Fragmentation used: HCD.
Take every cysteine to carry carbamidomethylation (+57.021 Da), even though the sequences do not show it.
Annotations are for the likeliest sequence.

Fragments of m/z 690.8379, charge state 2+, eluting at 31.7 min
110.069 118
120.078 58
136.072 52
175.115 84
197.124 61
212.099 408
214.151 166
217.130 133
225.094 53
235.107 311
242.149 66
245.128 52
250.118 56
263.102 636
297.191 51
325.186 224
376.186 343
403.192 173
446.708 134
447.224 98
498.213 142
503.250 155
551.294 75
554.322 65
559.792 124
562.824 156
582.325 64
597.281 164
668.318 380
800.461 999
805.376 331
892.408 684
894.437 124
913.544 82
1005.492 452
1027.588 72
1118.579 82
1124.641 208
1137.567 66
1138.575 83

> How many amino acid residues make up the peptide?
11 amino acid residues.

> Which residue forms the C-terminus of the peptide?
Arginine, i.e. R.

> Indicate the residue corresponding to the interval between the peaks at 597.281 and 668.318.
gap=71.037; residue=alanine (A); residue mass=71.037

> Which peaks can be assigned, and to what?
immonium H (110.069) | immonium F (120.078) | a(2) (235.107) | b(2) (263.102) | b(3) (376.186) | y(6)++ (403.192) | y(7)++ (446.708) | y(3) (498.213) | y(8)++ (503.250) | y(9)++ (559.792) | y(4) (597.281) | y(5) (668.318) | y(6) (805.376) | y(7) (892.408) | y(8) (1005.492) | y(9) (1118.579)

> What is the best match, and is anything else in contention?
DFILSHAVYCR
Match confidence: secure
Other candidates: n/a
Probably mixed in: SGLPNIPVQTISR/2 at m/z 691.39, with b(6) (582.325) | y(7) (800.461) | y(8) (913.544) | y(9) (1027.588) | y(10) (1124.641)